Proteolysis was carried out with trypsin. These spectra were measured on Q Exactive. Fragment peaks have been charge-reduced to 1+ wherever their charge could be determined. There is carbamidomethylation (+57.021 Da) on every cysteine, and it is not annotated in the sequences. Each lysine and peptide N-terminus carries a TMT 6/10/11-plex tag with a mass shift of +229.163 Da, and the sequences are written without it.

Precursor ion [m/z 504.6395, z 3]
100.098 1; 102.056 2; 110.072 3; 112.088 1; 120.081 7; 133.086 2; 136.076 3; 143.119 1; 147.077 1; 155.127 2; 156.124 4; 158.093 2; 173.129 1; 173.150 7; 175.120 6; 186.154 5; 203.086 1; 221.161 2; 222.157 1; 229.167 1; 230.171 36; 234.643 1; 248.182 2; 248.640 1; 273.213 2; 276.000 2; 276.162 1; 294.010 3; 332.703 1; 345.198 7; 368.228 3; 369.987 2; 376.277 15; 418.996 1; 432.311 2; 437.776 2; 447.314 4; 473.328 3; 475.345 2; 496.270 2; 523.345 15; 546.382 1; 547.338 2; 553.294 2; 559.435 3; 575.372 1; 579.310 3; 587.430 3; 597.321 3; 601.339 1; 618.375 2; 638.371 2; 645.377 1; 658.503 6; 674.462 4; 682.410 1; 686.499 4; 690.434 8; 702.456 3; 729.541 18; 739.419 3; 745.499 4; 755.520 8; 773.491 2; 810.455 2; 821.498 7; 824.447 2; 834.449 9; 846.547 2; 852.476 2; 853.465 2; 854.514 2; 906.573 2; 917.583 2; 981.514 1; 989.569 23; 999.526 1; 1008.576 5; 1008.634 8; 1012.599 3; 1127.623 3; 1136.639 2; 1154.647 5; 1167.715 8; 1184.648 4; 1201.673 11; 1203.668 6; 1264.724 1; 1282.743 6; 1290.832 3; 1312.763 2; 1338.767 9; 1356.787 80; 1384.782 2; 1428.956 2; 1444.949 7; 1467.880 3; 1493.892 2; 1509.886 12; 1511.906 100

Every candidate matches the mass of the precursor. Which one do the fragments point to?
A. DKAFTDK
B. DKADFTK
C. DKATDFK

(C)
Matched b and y ions per candidate: 8 for A, 8 for B and 12 for C.

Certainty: 99%
Peak annotations: immonium F (120.081) | tag ion (230.171) | b1 (345.198) | y1 (376.277) | b4^2 (437.776) | y2 (523.345) | y3 (638.371) | a2 (674.462) | b2 (702.456) | y4 (739.419) | a3 (745.499) | b3 (773.491) | y5 (810.455) | b5 (989.569) | b6 (1136.639) | y6 (1167.715) | p (1511.906)